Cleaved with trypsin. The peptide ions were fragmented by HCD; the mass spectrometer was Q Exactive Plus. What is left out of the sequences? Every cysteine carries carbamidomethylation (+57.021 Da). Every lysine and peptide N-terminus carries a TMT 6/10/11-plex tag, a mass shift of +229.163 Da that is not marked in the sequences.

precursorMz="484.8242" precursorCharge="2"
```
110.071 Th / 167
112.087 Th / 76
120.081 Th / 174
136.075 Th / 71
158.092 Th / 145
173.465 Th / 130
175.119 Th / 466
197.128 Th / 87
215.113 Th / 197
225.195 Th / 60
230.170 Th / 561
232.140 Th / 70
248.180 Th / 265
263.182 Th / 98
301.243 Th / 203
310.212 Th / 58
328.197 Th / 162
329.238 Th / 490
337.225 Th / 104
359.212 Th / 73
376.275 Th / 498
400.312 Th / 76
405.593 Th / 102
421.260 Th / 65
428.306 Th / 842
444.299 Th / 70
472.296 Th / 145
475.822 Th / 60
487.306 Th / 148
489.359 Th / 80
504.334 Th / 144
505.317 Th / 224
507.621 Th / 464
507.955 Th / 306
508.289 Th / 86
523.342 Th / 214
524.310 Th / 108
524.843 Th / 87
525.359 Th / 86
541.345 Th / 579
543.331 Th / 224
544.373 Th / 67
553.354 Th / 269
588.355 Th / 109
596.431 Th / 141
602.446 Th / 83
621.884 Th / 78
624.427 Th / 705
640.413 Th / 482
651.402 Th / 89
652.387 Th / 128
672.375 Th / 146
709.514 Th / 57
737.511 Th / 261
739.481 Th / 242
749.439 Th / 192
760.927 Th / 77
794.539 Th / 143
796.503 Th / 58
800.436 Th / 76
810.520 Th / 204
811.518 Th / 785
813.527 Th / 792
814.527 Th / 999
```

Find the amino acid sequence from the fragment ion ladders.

The precursor has m/z 484.8242 and charge 2+, which gives a neutral mass of 967.634 Da.

y series, reading in from the C-terminus, initial value water plus a proton (19.018):
y1 175.119: +156.101 = R
y2 232.140: +57.021 = G
y? 541.345: +309.205 = a stretch of undetermined residues
y? 640.413: +99.068 = V
From the final y ion to the full peptide (MH+): 328.23 = V with the terminal +229.16

b ladder (N-terminus first), start = proton (1.007):
b1 329.238: +328.231 = V with the terminal +229.16
b2 428.306: +99.068 = V
b3 525.359: +97.053 = P
b4 624.427: +99.068 = V
b5 737.511: +113.084 = L/I
b6 794.539: +57.028 = G
Step from the last b ion to MH+ less water: 156.09 = R

The peptide in the match is VVPVLGR, at 967.638 Da by calculation. The steps do not tell L from I, so the letters chosen there are not shown by the ladders.

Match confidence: 99%
Fragment ions:
112.087  imm(R-NH3)
158.092  y1-NH3
175.119  y1
215.113  y2-NH3
230.170  whole tag
232.140  y2
301.243  a1
310.212  internal-PVL
328.197  y3-NH3
329.238  b1
400.312  a2
428.306  b2
475.822  prec-H2O 2+
525.359  b3
541.345  y5
596.431  a4
624.427  b4
640.413  y6
709.514  a5
737.511  b5
794.539  b6
Probably mixed in: ELAEQFQK (3+), giving y1 376.275, b2 472.296, y2 504.334, b3 543.331, y3 651.402, b4 672.375, b5 800.436